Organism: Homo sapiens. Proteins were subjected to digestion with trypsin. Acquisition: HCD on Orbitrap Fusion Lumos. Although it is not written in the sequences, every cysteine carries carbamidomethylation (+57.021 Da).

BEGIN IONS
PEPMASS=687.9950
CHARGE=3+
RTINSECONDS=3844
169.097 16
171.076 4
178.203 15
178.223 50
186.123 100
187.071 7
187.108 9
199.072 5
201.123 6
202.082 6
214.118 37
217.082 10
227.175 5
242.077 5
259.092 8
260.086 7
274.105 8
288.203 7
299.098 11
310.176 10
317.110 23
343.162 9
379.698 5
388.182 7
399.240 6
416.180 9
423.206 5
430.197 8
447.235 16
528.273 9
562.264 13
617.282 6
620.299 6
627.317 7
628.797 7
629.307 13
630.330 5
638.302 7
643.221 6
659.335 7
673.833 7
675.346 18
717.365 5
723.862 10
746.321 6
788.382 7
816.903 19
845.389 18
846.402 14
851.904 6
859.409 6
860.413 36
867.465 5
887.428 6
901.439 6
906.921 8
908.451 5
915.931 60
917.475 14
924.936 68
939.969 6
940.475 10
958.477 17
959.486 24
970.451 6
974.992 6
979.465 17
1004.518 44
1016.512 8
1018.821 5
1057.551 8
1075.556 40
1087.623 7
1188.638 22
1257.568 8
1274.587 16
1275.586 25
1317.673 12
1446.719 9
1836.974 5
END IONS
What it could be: {"NVESGEEELASK(+114.04)LDHYK": "high"}
Molecular formula: C87H136N24O34
Monoisotopic mass: 2060.9651 Da
Precursor mass error: -0.9 ppm
Backbone bonds with an ion: 14 of 16
Protein match: Serine/threonine-protein phosphatase PGAM5, mitochondrial (PGAM5, Q96HS1)
Location: 77-93
Protein's organism: Homo sapiens
Measured neutral mass: 2060.963 Da
Order not fixed by the main ion series: N1-V2, Y16-K17
Explained peaks: a2+ = 186.123, internal-GE = 187.071, internal-ES-H2O = 199.072, b2+ = 214.118, internal-ES = 217.082, internal-EE = 259.092, internal-ESG = 274.105, y2+ = 310.176, b3+ = 343.162, b4+ = 430.197, y3+ = 447.235, y4+ = 562.264, y10++ = 659.335, y5+ = 675.346, y11++ = 723.862, y12++ = 788.382, y13++ = 816.903, y14-NH3++ = 851.904, y14++ = 860.413, y15-H2O++ = 915.931, y6+ = 917.475, y15++ = 924.936, y7+ = 1004.518, y8-H2O+ = 1057.551, y8+ = 1075.556, y9+ = 1188.638, y10+ = 1317.673, y11+ = 1446.719